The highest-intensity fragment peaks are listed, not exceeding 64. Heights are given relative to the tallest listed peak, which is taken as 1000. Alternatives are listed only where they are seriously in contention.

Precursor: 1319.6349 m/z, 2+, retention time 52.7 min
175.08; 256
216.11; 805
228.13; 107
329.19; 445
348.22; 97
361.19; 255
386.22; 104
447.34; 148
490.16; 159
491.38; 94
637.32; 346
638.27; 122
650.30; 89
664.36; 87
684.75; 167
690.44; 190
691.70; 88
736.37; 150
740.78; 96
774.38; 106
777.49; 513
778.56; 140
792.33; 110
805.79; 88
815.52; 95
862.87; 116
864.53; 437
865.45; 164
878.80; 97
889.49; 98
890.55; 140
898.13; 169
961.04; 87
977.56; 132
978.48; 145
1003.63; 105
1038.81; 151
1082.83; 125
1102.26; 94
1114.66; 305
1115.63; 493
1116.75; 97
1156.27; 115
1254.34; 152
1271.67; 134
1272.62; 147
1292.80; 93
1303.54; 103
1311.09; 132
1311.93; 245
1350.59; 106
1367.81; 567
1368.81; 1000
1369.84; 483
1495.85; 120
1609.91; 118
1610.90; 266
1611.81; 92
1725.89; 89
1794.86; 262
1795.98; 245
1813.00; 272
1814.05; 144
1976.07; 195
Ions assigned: 175.08 y1, 361.19 y3, 490.16 y4, 637.32 y5, 736.37 y6, 864.53 y7, 977.56 y8, 1114.66 y9, 1367.81 y12, 1495.85 y13, 1609.91 y14, 805.79 y14++, 862.87 y15++, 1038.81 y18++, 216.11 b2, 329.19 b3, 664.36 b6, 1271.67 b11, 1368.81 b12, 1794.86 y16-NH3, 1350.59 b12-H2O, 1115.63 a10, 638.27 y5 13C, 865.45 y7 13C, 1369.84 b12 13C, 1795.98 y16-NH3 13C
Shortlist:
1. SQIFSTYSDNQPGVHIQVFEGER: confident, 99%
Calculated mass: 2637.2459 Da
Matched intensity: 59%
Cleavages seen: 17 of 22
Order not fixed by the main ion series: S1-Q2, F4-S5, Y7-S8, G13-V14, G21-E22

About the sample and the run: Sample source (organism): Trypanosoma brucei. The sample: strain: procyclic form 29-13; material: mitochondrial extract; extract: streptavidin pulldown of biotinylated proteins; genotype: parental (no TurboID). For digestion, trypsin was used. The peptide ions were fragmented by HCD; the mass spectrometer was Orbitrap Fusion Lumos. Fragment masses are of low resolution, good to about 0.5 m/z.